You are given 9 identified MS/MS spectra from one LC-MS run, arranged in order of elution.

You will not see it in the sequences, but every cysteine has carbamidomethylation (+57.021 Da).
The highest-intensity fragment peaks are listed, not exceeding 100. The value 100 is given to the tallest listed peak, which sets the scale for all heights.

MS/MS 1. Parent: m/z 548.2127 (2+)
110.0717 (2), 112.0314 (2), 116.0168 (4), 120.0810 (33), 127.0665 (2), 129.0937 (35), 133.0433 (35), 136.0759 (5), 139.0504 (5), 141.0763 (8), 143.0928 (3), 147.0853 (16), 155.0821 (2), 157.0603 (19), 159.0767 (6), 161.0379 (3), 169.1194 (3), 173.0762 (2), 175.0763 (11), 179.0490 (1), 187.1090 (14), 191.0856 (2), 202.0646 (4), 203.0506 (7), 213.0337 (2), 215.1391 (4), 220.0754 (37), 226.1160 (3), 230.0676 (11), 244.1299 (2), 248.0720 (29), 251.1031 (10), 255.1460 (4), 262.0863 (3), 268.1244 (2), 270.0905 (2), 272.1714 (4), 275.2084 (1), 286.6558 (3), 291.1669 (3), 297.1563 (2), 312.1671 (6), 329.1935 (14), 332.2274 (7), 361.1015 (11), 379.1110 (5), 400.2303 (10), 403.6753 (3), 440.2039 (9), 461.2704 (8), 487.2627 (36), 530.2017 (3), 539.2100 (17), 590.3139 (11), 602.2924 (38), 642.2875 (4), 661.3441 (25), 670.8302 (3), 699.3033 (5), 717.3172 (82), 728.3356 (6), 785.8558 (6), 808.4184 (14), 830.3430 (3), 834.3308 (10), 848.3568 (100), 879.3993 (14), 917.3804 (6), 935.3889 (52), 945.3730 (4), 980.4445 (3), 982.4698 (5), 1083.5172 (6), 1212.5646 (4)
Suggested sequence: CSMDDSAGPR (very strong, 99%)
Intensity explained: 57% | Cleavages seen: 8 of 9
Peak assignments: y(2) (272.1714), y(3) (329.1935), y(4) (400.2303), y(5) (487.2627), y(6) (602.2924), y(7) (717.3172), y(8) (848.3568), y(9) (935.3889), b(2) (248.0720), b(3) (379.1110), y(2)-NH3 (255.1460), y(3)-NH3 (312.1671), y(7)-H2O (699.3033), y(8)-H2O (830.3430), y(9)-H2O (917.3804), b(3)-H2O (361.1015), a(1) (133.0433), a(2) (220.0754), parent-H2O++ (539.2100), internal-GP (155.0821), internal-SA (159.0767)

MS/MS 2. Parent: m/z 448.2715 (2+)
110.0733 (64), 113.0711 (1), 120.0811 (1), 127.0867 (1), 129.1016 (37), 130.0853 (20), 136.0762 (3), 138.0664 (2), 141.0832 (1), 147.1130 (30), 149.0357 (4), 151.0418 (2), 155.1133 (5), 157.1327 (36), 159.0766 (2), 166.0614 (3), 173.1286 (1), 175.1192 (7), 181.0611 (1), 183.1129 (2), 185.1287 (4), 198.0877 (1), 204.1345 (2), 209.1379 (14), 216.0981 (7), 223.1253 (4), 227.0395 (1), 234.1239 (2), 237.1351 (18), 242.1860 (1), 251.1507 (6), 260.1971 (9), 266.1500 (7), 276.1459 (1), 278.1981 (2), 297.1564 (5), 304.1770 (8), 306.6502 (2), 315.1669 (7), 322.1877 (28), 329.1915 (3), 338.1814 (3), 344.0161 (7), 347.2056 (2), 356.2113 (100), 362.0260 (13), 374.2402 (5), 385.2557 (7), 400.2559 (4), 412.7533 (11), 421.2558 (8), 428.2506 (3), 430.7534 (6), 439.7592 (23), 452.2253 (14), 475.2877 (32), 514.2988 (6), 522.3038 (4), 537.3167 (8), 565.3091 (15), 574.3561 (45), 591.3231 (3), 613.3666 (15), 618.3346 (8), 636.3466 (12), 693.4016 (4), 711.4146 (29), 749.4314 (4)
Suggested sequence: ALHVTNIK (very strong, 99%)
Intensity explained: 80% | Cleavages seen: 7 of 7
Peak assignments: y(1) (147.1130), y(2) (260.1971), y(3) (374.2402), y(4) (475.2877), y(5) (574.3561), y(6) (711.4146), y(6)++ (356.2113), y(7)++ (412.7533), b(2) (185.1287), b(3) (322.1877), b(4) (421.2558), b(5) (522.3038), b(6) (636.3466), b(7) (749.4314), y(1)-H2O (129.1016), y(1)-NH3 (130.0853), y(2)-H2O (242.1860), y(6)-H2O (693.4016), y(6)-H2O++ (347.2056), b(3)-H2O (304.1770), b(6)-H2O (618.3346), a(2) (157.1327), parent-NH3++ (439.7592), internal-TN-H2O (198.0877), internal-HV-CO (209.1379), internal-TN (216.0981), internal-HV (237.1351), internal-LH (251.1507), internal-VTN-H2O (297.1564), internal-VTN (315.1669), internal-HVT (338.1814), internal-VTNI (428.2506), internal-HVTN (452.2253), immonium H (110.0733)

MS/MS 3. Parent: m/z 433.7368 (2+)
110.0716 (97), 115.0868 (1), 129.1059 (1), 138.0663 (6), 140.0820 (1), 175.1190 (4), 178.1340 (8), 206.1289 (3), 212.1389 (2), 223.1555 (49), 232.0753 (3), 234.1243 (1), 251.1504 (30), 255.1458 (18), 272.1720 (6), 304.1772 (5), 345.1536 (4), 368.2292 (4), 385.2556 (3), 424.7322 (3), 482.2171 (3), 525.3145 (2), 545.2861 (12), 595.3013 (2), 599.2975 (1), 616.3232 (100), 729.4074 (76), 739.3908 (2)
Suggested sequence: HLACLPR (very strong, 99%)
Intensity explained: 93% | Cleavages seen: 6 of 6
Peak assignments: y(1) (175.1190), y(2) (272.1720), y(3) (385.2556), y(4) (545.2861), y(5) (616.3232), y(6) (729.4074), b(2) (251.1504), b(4) (482.2171), b(5) (595.3013), y(2)-NH3 (255.1458), y(3)-NH3 (368.2292), y(5)-NH3 (599.2975), b(3)-H2O (304.1772), a(2) (223.1555), parent-H2O++ (424.7322), internal-AC (232.0753), immonium H (110.0716)

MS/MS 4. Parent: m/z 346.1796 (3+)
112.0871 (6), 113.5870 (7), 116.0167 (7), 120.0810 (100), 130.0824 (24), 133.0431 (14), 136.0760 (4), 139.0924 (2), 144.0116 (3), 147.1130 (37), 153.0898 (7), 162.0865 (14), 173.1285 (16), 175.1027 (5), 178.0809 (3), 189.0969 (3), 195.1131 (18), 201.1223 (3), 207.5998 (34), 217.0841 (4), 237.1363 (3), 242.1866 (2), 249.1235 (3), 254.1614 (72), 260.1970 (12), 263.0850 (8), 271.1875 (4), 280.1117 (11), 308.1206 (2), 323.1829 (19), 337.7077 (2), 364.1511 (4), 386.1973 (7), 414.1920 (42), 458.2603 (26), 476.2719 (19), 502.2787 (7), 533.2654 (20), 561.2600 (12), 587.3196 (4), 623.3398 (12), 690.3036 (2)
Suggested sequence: RPCFESLK (very strong, 99%)
Intensity explained: 74% | Cleavages seen: 6 of 7
Peak assignments: y(1) (147.1130), y(2) (260.1970), y(4) (476.2719), y(5) (623.3398), b(2) (254.1614), b(3) (414.1920), b(3)++ (207.5998), b(4) (561.2600), b(5) (690.3036), y(2)-H2O (242.1866), y(4)-H2O (458.2603), b(2)-NH3 (237.1363), a(3) (386.1973), a(4) (533.2654), internal-SL-CO (173.1285), internal-SL (201.1223), internal-ES (217.0841), internal-FES (364.1511), immonium R-NH3 (112.0871), immonium F (120.0810), immonium C(cam) (133.0431)

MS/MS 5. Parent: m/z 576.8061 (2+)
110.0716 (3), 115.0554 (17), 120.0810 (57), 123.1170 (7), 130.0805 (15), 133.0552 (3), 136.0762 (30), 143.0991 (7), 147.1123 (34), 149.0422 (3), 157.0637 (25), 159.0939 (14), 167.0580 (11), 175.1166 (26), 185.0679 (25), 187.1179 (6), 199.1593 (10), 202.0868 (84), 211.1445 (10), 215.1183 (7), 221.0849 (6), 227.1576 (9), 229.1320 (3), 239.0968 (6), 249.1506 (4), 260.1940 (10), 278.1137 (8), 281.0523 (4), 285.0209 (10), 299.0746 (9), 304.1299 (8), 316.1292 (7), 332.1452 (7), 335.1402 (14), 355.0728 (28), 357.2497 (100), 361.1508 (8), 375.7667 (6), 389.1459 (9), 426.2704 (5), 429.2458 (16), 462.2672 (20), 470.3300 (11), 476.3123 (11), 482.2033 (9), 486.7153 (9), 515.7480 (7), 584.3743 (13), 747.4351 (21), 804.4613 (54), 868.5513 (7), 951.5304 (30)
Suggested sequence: SNFGYNIPLK (very strong, 99%)
Intensity explained: 46% | Cleavages seen: 8 of 9
Peak assignments: y(1) (147.1123), y(2) (260.1940), y(3) (357.2497), y(4) (470.3300), y(5) (584.3743), y(6) (747.4351), y(7) (804.4613), y(8) (951.5304), b(4)-NH3 (389.1459), internal-IP (211.1445), internal-YN (278.1137), internal-NFGY (482.2033), immonium F (120.0810), immonium Y (136.0762)

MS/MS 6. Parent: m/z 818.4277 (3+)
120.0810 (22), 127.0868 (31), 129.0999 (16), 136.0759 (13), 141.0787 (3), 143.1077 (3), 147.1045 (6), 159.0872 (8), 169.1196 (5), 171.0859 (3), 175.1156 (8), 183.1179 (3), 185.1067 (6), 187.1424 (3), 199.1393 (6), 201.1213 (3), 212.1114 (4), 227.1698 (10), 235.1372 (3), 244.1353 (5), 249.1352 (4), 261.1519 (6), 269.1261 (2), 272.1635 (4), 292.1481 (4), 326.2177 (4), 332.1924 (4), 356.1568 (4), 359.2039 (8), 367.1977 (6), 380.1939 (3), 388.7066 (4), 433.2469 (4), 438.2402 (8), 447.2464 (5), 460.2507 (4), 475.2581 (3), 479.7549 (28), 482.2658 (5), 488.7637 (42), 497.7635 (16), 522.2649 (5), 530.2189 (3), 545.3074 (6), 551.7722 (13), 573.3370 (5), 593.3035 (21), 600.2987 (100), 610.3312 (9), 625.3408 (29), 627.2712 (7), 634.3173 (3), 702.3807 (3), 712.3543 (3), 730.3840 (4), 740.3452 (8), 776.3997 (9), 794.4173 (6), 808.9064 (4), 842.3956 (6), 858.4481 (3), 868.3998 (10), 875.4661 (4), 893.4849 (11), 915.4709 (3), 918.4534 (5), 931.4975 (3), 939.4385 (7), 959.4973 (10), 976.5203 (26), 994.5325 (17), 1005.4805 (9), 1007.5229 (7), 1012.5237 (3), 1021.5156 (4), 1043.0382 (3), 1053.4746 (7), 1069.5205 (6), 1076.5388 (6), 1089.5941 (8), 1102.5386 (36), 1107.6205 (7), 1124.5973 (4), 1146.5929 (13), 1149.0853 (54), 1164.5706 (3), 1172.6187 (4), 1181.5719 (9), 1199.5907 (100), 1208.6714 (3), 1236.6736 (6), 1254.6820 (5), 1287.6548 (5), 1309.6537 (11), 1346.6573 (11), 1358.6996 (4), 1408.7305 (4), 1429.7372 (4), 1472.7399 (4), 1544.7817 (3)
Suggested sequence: GQPKANPTVTLFPPSSEELQANK (very strong, 99%)
Intensity explained: 51% | Cleavages seen: 14 of 22
Peak assignments: y(2) (261.1519), y(3) (332.1924), y(4) (460.2507), y(5) (573.3370), y(6) (702.3807), y(8) (918.4534), y(9) (1005.4805), y(10) (1102.5386), y(10)++ (551.7722), y(11) (1199.5907), y(11)++ (600.2987), y(12) (1346.6573), y(13)++ (730.3840), b(5) (482.2658), b(8) (794.4173), b(9) (893.4849), b(9)++ (447.2464), b(10) (994.5325), b(10)++ (497.7635), b(11) (1107.6205), b(12) (1254.6820), y(11)-H2O (1181.5719), b(8)-H2O (776.3997), b(8)-H2O++ (388.7066), b(9)-H2O (875.4661), b(9)-H2O++ (438.2402), b(10)-H2O (976.5203), b(10)-H2O++ (488.7637), b(11)-H2O (1089.5941), b(11)-H2O++ (545.3074), b(12)-H2O (1236.6736), internal-TV (201.1213), immonium F (120.0810)

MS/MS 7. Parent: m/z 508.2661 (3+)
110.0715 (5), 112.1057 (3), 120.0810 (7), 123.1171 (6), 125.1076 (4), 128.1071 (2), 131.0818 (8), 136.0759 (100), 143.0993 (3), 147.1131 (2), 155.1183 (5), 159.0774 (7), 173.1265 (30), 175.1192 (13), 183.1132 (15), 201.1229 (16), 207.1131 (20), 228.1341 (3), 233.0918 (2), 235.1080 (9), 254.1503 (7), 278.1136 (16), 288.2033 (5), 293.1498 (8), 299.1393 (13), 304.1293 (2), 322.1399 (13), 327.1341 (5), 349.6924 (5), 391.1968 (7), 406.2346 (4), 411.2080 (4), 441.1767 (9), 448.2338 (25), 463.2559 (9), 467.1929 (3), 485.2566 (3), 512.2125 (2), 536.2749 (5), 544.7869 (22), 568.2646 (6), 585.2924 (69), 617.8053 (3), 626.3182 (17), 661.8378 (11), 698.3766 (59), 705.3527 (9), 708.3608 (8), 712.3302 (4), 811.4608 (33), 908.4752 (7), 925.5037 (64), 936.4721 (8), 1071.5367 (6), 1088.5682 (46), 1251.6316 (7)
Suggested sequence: LSAYYNLLHCLR (very strong, 99%)
Intensity explained: 93% | Cleavages seen: 11 of 11
Peak assignments: y(1) (175.1192), y(2) (288.2033), y(3) (448.2338), y(4) (585.2924), y(4)++ (293.1498), y(5) (698.3766), y(5)++ (349.6924), y(6) (811.4608), y(6)++ (406.2346), y(7) (925.5037), y(7)++ (463.2559), y(8) (1088.5682), y(8)++ (544.7869), y(9) (1251.6316), y(9)++ (626.3182), y(10)++ (661.8378), y(11)++ (705.3527), b(2) (201.1229), b(6) (712.3302), y(4)-NH3 (568.2646), y(7)-NH3 (908.4752), y(8)-NH3 (1071.5367), y(8)-NH3++ (536.2749), y(9)-NH3++ (617.8053), b(2)-H2O (183.1132), b(3)-H2O (254.1503), a(2) (173.1265), internal-SA-CO (131.0818), internal-SA (159.0774), internal-AY-CO (207.1131), internal-NL (228.1341), internal-AY (235.1080), internal-YN (278.1136), internal-YY-CO (299.1393), internal-SAY-H2O (304.1293), internal-SAY (322.1399), internal-YY (327.1341), internal-YNL (391.1968), internal-YYN (441.1767), internal-AYYN (512.2125), immonium H (110.0715), immonium Y (136.0759)

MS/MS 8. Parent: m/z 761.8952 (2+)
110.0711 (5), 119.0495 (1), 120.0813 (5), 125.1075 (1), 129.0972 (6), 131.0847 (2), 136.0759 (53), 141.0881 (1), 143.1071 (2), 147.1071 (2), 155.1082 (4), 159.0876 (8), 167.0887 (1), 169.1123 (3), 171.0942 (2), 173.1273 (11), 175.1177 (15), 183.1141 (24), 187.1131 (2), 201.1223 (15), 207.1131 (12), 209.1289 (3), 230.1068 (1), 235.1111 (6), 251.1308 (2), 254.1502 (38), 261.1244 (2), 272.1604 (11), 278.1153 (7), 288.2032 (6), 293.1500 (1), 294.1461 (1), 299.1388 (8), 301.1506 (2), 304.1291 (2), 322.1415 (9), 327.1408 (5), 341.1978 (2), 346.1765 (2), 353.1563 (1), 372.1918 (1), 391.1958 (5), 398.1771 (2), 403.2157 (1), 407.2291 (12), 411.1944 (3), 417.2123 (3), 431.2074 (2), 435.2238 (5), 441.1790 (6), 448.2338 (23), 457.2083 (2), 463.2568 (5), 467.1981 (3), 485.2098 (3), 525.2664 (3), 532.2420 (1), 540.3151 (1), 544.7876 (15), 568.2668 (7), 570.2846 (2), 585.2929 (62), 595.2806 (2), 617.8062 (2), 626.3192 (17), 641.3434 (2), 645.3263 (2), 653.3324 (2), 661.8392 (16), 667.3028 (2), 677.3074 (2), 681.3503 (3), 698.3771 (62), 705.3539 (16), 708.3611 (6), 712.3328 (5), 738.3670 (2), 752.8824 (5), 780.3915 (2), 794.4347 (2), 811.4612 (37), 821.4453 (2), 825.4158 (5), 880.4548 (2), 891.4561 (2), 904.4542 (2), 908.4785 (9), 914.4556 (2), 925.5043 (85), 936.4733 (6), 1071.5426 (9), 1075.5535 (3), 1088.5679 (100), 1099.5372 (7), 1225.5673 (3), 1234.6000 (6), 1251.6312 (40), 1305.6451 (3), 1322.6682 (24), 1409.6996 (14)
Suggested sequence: LSAYYNLLHCLR (very strong, 99%)
Intensity explained: 83% | Cleavages seen: 11 of 11
Peak assignments: y(1) (175.1177), y(2) (288.2032), y(3) (448.2338), y(4) (585.2929), y(5) (698.3771), y(6) (811.4612), y(7) (925.5043), y(7)++ (463.2568), y(8) (1088.5679), y(8)++ (544.7876), y(9) (1251.6312), y(9)++ (626.3192), y(10) (1322.6682), y(10)++ (661.8392), y(11) (1409.6996), y(11)++ (705.3539), b(2) (201.1223), b(3) (272.1604), b(4) (435.2238), b(6) (712.3328), b(7) (825.4158), b(9) (1075.5535), y(3)-NH3 (431.2074), y(4)-NH3 (568.2668), y(5)-NH3 (681.3503), y(6)-NH3 (794.4347), y(7)-NH3 (908.4785), y(8)-NH3 (1071.5426), y(9)-NH3 (1234.6000), y(9)-NH3++ (617.8062), y(10)-NH3 (1305.6451), b(2)-H2O (183.1141), b(3)-H2O (254.1502), b(4)-H2O (417.2123), a(2) (173.1273), a(4) (407.2291), internal-YN (278.1153), internal-SAY-H2O (304.1291), internal-SAY (322.1415), internal-YNL (391.1958), internal-YYN (441.1790), immonium H (110.0711), immonium Y (136.0759)

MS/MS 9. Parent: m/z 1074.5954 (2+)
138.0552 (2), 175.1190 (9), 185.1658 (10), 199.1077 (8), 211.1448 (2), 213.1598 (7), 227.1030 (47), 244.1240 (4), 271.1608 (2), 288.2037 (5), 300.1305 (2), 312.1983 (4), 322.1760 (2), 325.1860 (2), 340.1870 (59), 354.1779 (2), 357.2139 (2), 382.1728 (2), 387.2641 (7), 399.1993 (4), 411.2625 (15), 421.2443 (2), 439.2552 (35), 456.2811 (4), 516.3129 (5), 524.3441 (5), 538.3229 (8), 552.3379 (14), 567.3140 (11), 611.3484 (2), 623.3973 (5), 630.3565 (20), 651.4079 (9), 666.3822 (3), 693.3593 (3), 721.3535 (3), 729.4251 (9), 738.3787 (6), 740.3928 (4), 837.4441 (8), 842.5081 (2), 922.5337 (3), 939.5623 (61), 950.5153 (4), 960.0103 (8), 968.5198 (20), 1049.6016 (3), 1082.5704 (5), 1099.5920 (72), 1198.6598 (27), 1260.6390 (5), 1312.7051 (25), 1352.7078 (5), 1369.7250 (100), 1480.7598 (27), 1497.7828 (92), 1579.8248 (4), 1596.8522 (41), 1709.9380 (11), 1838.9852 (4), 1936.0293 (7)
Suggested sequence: VLPELVQGNVCPLVNEVLR (very strong, 99%)
Intensity explained: 91% | Cleavages seen: 16 of 18
Peak assignments: y(1) (175.1190), y(2) (288.2037), y(4) (516.3129), y(5) (630.3565), y(6) (729.4251), y(7) (842.5081), y(8) (939.5623), y(9) (1099.5920), y(10) (1198.6598), y(11) (1312.7051), y(12) (1369.7250), y(13) (1497.7828), y(14) (1596.8522), y(15) (1709.9380), y(16) (1838.9852), y(17) (1936.0293), y(17)++ (968.5198), b(2) (213.1598), b(4) (439.2552), b(5) (552.3379), b(6) (651.4079), b(10) (1049.6016), y(8)-NH3 (922.5337), y(9)-NH3 (1082.5704), y(12)-NH3 (1352.7078), y(13)-NH3 (1480.7598), y(13)-H2O++ (740.3928), y(14)-NH3 (1579.8248), y(17)-NH3++ (960.0103), b(4)-H2O (421.2443), a(2) (185.1658), a(4) (411.2625), a(5) (524.3441), internal-PE-CO (199.1077), internal-LP (211.1448), internal-PE (227.1030), internal-QGN (300.1305), internal-LPE-H2O (322.1760), internal-LPE (340.1870), internal-VQGN (399.1993), internal-PELVQ (567.3140)

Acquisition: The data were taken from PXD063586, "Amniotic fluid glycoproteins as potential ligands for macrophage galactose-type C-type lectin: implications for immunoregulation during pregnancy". The sample was sourced from Homo sapiens. Sample details: material: amniotic fluid. Cleaved with trypsin. Data acquired on Orbitrap Exploris 480.